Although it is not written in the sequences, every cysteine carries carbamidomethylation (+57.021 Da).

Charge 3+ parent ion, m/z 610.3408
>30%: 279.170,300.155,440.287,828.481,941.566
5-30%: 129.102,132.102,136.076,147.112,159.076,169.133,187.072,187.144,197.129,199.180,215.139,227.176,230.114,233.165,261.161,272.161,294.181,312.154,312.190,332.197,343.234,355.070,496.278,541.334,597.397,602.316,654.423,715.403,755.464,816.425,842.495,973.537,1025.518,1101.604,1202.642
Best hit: DAILTITGAMSTLTPPVK, firm
Modified residues: none
Molecular formula: C81H141N19O26S
Share of listed intensity explained: 61%
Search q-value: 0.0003
Source protein: Guanine nucleotide-binding protein G(s) subunit alpha (NEMVEDRAFT_v1g158666, A7RHA6)
Protein positions: 87-104
Precursor neutral mass: 1828.001 Da
Residues the ladder does not order: D1-A2, L4-I6, G8-A9, P16-V17
What each peak is: 129.102 is y1-H2O | 147.112 is y1 | 159.076 is a2 | 169.133 is internal-PV-CO | 187.072 is b2 | 187.144 is internal-LT-CO | 197.129 is internal-PV | 199.180 is internal-IL-CO | 215.139 is internal-LT | 227.176 is internal-IL | 230.114 is internal-TGA | 272.161 is a3 | 294.181 is internal-PPV | 300.155 is b3 | 312.190 is internal-LTP | 343.234 is y3 | 440.287 is y4 | 496.278 is b5-H2O | 541.334 is y5 | 654.423 is y6 | 755.464 is y7 | 842.495 is y8 | 973.537 is y9 | 1101.604 is y11 | 1202.642 is y12

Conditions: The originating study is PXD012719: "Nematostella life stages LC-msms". The sample is from Nematostella vectensis. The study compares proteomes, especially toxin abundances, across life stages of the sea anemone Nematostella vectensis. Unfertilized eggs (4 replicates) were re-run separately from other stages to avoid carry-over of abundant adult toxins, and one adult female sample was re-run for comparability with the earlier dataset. Enzyme used for proteolysis: trypsin. The data come from Q Exactive. Where isotope peaks gave a fragment's charge, it was converted to its singly charged m/z.